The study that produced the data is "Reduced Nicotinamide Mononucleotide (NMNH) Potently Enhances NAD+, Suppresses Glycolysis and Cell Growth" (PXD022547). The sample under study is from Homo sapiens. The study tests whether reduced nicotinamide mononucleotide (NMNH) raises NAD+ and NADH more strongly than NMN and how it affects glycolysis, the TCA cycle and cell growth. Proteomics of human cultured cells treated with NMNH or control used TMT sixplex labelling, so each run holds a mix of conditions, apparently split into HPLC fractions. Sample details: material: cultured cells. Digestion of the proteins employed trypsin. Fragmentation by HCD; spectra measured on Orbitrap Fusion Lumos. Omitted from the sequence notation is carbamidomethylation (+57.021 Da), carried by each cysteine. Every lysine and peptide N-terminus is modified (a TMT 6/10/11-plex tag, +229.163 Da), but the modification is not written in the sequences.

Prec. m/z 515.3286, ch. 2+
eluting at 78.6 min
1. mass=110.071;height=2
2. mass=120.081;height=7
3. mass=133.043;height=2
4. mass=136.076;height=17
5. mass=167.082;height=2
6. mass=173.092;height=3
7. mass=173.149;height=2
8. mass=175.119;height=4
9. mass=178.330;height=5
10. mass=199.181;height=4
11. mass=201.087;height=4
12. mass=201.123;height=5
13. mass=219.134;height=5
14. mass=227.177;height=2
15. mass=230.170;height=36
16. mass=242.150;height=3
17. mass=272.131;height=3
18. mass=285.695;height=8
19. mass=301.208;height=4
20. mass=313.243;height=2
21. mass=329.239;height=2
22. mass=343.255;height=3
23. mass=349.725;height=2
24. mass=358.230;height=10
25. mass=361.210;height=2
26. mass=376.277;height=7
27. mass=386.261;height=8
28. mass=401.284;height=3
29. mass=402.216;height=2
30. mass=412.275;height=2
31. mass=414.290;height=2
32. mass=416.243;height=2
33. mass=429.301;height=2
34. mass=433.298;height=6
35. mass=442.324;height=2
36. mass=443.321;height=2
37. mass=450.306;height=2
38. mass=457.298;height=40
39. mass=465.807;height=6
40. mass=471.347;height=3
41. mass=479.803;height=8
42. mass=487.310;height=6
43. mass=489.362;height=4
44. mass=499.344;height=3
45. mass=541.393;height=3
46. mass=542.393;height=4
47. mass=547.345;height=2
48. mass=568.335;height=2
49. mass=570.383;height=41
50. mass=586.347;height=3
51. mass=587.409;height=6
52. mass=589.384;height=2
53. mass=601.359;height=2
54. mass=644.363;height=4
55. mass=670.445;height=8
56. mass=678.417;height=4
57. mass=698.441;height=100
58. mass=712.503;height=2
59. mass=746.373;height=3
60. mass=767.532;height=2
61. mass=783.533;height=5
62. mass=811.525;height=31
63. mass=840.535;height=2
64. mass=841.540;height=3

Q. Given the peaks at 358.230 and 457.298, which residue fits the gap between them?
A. With a residue mass of 99.068, valine (V) matches the gap of 99.068.

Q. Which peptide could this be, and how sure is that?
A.
1) QVLQLLS	fairly high, 90%

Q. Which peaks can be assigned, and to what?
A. 199.181 -> LL-CO internal; 201.123 -> y2-H2O; 219.134 -> y2; 227.177 -> LL internal; 230.170 -> tag ion; 242.150 -> LQ internal; 358.230 -> b1; 429.301 -> a2; 457.298 -> b2; 542.393 -> a3; 570.383 -> b3; 670.445 -> a4; 698.441 -> b4; 783.533 -> a5; 811.525 -> b5

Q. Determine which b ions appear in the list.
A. b1, b2, b3, b4 and b5.

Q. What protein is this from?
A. Protein cholesin (CHLSN, Q9BRJ6), residues 188 to 194 (shared; other genes: 1).